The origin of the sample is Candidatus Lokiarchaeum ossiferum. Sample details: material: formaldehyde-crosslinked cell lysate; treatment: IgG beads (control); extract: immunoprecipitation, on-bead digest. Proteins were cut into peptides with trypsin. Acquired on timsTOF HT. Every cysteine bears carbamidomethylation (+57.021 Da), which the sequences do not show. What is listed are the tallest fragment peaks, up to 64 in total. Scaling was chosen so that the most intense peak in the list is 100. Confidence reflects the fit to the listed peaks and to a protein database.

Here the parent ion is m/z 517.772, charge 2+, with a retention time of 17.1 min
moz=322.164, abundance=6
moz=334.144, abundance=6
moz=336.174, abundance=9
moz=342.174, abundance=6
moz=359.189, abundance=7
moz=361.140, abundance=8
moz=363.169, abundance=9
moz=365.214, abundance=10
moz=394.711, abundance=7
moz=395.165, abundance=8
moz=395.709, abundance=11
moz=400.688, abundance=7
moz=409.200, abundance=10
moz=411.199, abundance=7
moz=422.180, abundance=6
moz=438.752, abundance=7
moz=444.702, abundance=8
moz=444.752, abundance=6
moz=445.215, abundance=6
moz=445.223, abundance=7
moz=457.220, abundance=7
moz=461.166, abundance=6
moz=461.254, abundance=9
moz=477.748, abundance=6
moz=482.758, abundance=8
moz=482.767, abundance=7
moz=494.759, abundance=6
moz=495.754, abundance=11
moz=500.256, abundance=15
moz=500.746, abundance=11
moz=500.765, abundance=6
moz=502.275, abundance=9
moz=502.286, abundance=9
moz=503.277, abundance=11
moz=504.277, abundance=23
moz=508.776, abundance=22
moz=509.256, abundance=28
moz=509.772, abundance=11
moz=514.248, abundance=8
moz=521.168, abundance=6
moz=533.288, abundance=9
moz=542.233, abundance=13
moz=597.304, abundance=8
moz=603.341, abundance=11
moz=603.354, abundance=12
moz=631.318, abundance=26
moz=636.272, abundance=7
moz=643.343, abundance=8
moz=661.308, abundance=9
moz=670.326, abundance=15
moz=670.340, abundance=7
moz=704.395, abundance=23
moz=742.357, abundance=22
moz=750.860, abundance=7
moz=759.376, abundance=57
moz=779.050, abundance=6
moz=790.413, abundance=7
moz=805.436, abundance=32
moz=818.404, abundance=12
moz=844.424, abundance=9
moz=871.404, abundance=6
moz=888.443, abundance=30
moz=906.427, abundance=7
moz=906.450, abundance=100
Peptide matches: {"KFQEHFAK": "99%"}
Theoretical neutral mass: 1033.5345 Da
Intensity explained: 45%
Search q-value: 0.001
Protein's organism: Candidatus Lokiarchaeum
Observed mass: 1033.529 Da
Interpreted peaks:
moz=322.164, abundance=6, id=n/a
moz=334.144, abundance=6, id=n/a
moz=336.174, abundance=9, id=n/a
moz=342.174, abundance=6, id=n/a
moz=359.189, abundance=7, id=n/a
moz=361.140, abundance=8, id=n/a
moz=363.169, abundance=9, id=n/a
moz=365.214, abundance=10, id=y3
moz=394.711, abundance=7, id=n/a
moz=395.165, abundance=8, id=int QEH
moz=395.709, abundance=11, id=n/a
moz=400.688, abundance=7, id=b6-NH3^2+
moz=409.200, abundance=10, id=b6^2+
moz=411.199, abundance=7, id=n/a
moz=422.180, abundance=6, id=n/a
moz=438.752, abundance=7, id=n/a
moz=444.702, abundance=8, id=n/a
moz=444.752, abundance=6, id=n/a
moz=445.215, abundance=6, id=y7-NH3^2+
moz=445.223, abundance=7, id=n/a
moz=457.220, abundance=7, id=n/a
moz=461.166, abundance=6, id=n/a
moz=461.254, abundance=9, id=n/a
moz=477.748, abundance=6, id=n/a
moz=482.758, abundance=8, id=n/a
moz=482.767, abundance=7, id=n/a
moz=494.759, abundance=6, id=n/a
moz=495.754, abundance=11, id=n/a
moz=500.256, abundance=15, id=n/a
moz=500.746, abundance=11, id=n/a
moz=500.765, abundance=6, id=n/a
moz=502.275, abundance=9, id=y4
moz=502.286, abundance=9, id=n/a
moz=503.277, abundance=11, id=n/a
moz=504.277, abundance=23, id=n/a
moz=508.776, abundance=22, id=precursor-H2O^2+
moz=509.256, abundance=28, id=precursor-NH3^2+
moz=509.772, abundance=11, id=n/a
moz=514.248, abundance=8, id=n/a
moz=521.168, abundance=6, id=n/a
moz=533.288, abundance=9, id=n/a
moz=542.233, abundance=13, id=int FQEH
moz=597.304, abundance=8, id=n/a
moz=603.341, abundance=11, id=n/a
moz=603.354, abundance=12, id=n/a
moz=631.318, abundance=26, id=y5
moz=636.272, abundance=7, id=n/a
moz=643.343, abundance=8, id=n/a
moz=661.308, abundance=9, id=n/a
moz=670.326, abundance=15, id=b5
moz=670.340, abundance=7, id=n/a
moz=704.395, abundance=23, id=n/a
moz=742.357, abundance=22, id=y6-NH3
moz=750.860, abundance=7, id=n/a
moz=759.376, abundance=57, id=y6
moz=779.050, abundance=6, id=n/a
moz=790.413, abundance=7, id=n/a
moz=805.436, abundance=32, id=n/a
moz=818.404, abundance=12, id=n/a
moz=844.424, abundance=9, id=n/a
moz=871.404, abundance=6, id=b7-NH3
moz=888.443, abundance=30, id=b7
moz=906.427, abundance=7, id=n/a
moz=906.450, abundance=100, id=y7